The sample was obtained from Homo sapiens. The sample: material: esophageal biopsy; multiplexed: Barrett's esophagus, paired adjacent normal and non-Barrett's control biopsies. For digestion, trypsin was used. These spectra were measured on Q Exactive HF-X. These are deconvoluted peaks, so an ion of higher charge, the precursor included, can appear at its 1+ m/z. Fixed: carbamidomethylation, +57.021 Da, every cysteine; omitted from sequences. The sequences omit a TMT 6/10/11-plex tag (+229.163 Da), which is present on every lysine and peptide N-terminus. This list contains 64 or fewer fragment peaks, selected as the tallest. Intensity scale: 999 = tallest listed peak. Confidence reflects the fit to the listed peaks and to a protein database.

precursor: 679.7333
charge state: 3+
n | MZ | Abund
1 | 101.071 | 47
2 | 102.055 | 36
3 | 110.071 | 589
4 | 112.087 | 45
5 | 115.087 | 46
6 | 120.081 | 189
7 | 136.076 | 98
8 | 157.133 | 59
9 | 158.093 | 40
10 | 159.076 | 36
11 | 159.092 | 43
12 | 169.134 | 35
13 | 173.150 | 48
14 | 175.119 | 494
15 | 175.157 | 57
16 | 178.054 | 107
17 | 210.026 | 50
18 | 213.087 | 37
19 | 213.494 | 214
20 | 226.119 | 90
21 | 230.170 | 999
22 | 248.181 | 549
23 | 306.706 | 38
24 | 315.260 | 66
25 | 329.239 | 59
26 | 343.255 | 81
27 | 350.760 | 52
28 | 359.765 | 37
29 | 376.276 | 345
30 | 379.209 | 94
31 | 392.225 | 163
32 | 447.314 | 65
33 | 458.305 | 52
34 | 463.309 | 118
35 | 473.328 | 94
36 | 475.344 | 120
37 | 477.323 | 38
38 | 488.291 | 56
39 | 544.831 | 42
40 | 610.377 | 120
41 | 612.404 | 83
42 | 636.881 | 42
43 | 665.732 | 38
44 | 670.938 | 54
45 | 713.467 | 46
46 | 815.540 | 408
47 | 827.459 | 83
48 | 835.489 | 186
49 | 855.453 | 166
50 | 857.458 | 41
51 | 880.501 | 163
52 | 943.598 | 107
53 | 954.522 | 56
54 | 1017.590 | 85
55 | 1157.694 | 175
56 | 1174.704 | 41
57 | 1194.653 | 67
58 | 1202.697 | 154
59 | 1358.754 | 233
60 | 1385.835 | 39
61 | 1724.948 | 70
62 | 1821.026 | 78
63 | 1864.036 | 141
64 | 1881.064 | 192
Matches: {"IKNEVDSTLTFRR": 0.90}
PTMs: only the fixed ones; Molecular formula: C84[13C]8H155N23[15N]2O26; Precursor error: -0.2 ppm; Intensity explained: 29%; Bond coverage: 5 of 12; Organism: Homo sapiens
Peaks accounted for: 102.055 [imm E] | 112.087 [imm R-NH3] | 120.081 [imm F] | 158.093 [y1-NH3] | 175.119 [y1] | 230.170 [whole tag] | 315.260 [a1] | 343.255 [b1] | 350.760 [b2 2+] | 880.501 [y7] | 943.598 [b4] | 1157.694 [b6]